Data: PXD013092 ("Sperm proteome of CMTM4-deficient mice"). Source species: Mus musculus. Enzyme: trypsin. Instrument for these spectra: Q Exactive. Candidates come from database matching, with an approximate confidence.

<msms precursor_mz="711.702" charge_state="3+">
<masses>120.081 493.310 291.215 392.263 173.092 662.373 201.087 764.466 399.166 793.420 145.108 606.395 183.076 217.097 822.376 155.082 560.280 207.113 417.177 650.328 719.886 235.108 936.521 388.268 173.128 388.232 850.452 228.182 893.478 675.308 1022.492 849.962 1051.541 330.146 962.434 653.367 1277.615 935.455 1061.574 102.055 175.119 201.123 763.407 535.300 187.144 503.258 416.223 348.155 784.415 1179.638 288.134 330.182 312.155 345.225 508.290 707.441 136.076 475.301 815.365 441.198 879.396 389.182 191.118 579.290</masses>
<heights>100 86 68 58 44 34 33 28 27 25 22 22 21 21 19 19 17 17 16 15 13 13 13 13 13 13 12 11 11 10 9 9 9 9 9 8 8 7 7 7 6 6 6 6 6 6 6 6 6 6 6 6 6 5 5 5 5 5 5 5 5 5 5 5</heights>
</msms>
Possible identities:
- EAFSLFDK(itraq4)DGDGTITTK(itraq4) | 0.99
PTMs: an iTRAQ 4-plex tag on K8 and an iTRAQ 4-plex tag on K17 | Chemical formula: C89[13C]6H149N21[15N]2O32 | Calculated monoisotopic mass: 2132.0881 Da | Observed mass: 2132.084 Da
Identified fragments:
ion	m/z
a1	102.055
F immonium	120.081
cleaved tag	145.108
a2	173.092
int. SL-CO	173.128
b2-H2O	183.076
b2	201.087
int. SL	201.123
int. FS-CO	207.113
int. FS-H2O	217.097
int. FS	235.108
y1	291.215
b3-H2O	330.146
b3	348.155
int. DK(itraq4)	388.232
y2	392.263
b4-H2O	417.177
y3-H2O	475.301
y3	493.310
int. DK(itraq4)D	503.258
int. FDK(itraq4)	535.300
int. DK(itraq4)DG	560.280
y4	606.395
int. FDK(itraq4)D	650.328
y10-H2O++	653.367
y10++	662.373
y5	707.441
y11++	719.886
y6	764.466
y12-H2O++	784.415
y12++	793.420
y13++	849.962
y14++	893.478
y8	936.521
y9	1051.541